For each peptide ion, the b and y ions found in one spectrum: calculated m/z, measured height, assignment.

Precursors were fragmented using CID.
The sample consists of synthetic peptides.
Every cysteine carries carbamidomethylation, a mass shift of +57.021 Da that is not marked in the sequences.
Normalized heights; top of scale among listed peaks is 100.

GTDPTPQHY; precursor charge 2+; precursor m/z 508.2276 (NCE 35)
159.076 4 b2+
182.081 4 y1+
272.629 1 y4++
274.103 17 b3+
319.140 5 y2+
323.153 3 y5++
371.680 63 y6++
417.691 6 b8++
429.193 93 y7++
447.199 2 y3+
472.204 31 b5+
479.717 2 y8++
544.251 55 y4+
569.257 1 b6+
645.299 7 y5+
697.315 3 b7+
742.352 100 y6+
834.374 5 b8+
857.379 27 y7+

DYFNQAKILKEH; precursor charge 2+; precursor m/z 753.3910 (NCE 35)
279.098 6 b2+
285.119 8 y2+
384.242 1 y6++
413.214 16 y3+
426.166 5 b3+
434.203 1 b7++
483.790 4 y8++
526.298 20 y4+
540.209 4 b4+
540.812 15 y9++
547.287 1 b9++
611.335 3 b10++
614.346 29 y10++
639.382 20 y5+
668.267 16 b5+
675.856 10 b11++
695.878 100 y11++
739.305 15 b6+
767.477 15 y6+
838.515 24 y7+
867.400 5 b7+
966.573 7 y8+
980.484 26 b8+
1080.616 10 y9+
1093.568 24 b9+
1221.663 18 b10+
1227.684 3 y10+
1350.705 29 b11+
1390.748 1 y11+

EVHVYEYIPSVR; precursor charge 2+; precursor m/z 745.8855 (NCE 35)
229.118 1 b2+
274.187 1 y2+
361.219 2 y3+
366.177 25 b3+
379.179 1 b6++
432.235 1 y7++
458.272 60 y4+
465.246 24 b4+
517.253 1 b8++
563.301 1 y9++
571.356 15 y5+
628.309 12 b5+
631.830 83 y10++
681.364 21 y11++
734.420 22 y6+
757.352 8 b6+
863.462 24 y7+
920.415 14 b7+
1026.526 100 y8+
1033.499 35 b8+
1125.594 25 y9+
1130.552 1 b9+
1217.584 1 b10+
1262.653 1 y10+
1316.652 2 b11+
1361.721 1 y11+